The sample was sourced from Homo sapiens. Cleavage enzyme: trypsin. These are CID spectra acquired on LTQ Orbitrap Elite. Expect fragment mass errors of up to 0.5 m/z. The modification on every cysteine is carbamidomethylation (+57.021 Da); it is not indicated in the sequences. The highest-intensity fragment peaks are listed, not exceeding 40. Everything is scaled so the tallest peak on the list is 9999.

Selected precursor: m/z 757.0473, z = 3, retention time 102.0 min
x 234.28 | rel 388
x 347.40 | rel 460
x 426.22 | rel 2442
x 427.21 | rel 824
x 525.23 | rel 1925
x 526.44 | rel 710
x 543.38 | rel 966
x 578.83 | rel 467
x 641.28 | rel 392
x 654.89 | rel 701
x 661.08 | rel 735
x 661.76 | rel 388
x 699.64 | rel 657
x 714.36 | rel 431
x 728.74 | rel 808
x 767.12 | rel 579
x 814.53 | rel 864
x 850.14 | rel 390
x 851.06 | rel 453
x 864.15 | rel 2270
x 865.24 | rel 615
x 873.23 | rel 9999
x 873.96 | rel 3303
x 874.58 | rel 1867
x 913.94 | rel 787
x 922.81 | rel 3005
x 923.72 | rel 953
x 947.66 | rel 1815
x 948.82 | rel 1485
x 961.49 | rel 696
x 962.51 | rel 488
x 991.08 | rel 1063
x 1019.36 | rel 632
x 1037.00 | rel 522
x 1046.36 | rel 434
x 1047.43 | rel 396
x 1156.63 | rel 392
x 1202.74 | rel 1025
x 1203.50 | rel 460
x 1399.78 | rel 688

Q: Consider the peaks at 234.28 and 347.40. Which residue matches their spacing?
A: The separation is 113.12, consistent with leucine or isoleucine (L/I) at residue mass 113.08.

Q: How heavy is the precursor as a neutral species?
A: (m/z − 1.00728) × 3 = 2268.120 Da.

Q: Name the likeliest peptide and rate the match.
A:
  [+27.9949]-FLHVPDTFEGHFDGVPVISK (prob. 0.85)

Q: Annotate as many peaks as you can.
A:
234.28 → y2
347.40 → y3
543.38 → y5
699.64 → y7
961.49 → y9
767.12 → y14++
873.23 → y16++
922.81 → y17++
991.08 → y18++
661.08 → y18+++
426.22 → b3
525.23 → b4
654.89 → b11++
728.74 → b12++
814.53 → y8 or b14++
864.15 → b15++ or y16-H2O++
427.21 → b3 isotope
962.51 → y9 isotope

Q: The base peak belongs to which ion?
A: The peak at m/z 873.23 is assigned to y16++, which represents the last 16 residues (PDTFEGHFDGVPVISK), charge 2+.